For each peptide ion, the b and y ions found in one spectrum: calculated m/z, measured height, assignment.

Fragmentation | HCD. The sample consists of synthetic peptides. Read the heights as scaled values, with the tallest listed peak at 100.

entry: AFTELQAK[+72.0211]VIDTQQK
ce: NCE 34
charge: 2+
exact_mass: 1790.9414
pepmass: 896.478
peak_mz: [147.113,219.113,275.171,320.160,403.230,449.203,504.278,516.290,562.287,619.305,732.389,831.457,961.499,1031.573,1102.610,1230.669,1343.753]
intensity: [32,68,39,38,16,18,86,10,44,96,100,73,11,67,96,43,23]
label: ["y1","b2","y2","b3","y3","b4","y4","y8++","b5","y5","y6","y7","b8","y8","y9","y10","y11"]

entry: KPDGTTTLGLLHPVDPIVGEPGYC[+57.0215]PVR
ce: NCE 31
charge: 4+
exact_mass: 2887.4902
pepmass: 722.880
peak_mz: [171.095,175.119,226.155,266.139,274.187,341.182,371.240,376.181,424.708,499.251,531.271,567.274,597.966,617.843,692.363,694.334,715.904,751.356,773.417,797.423,814.430,821.944,848.408,878.486,896.446,905.467,928.020,956.531,984.536,1021.052,1034.472,1097.620,1133.541,1234.679]
intensity: [1,49,4,3,16,6,10,1,77,2,6,3,2,18,5,8,9,5,76,2,10,34,100,27,1,1,8,18,4,10,20,6,11,4]
label: ["b3++","y1","b2","y4++","y2","b3","y3","y6++","y7++","b5","y4","y10++","y16+++","b12++","y19+++","y5","b14++","y6","b15++","y22+++","b8","b16++","y7","b17++","y16++","b26+++","b18++","b19++","b10","b20++","y9","b11","y10","b12"]

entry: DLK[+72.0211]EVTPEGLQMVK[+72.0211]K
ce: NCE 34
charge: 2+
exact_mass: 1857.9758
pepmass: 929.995
peak_mz: [147.113,229.118,347.229,429.234,446.297,558.277,577.338,705.396,758.393,818.480,875.502,1004.544,1101.597,1202.645,1301.713,1430.756]
intensity: [15,27,41,100,15,22,43,7,3,4,14,3,73,34,13,13]
label: ["y1","b2","y2","b3","y3","b4","y4","y5","b6","y6","y7","y8","y9","y10","y11","y12"]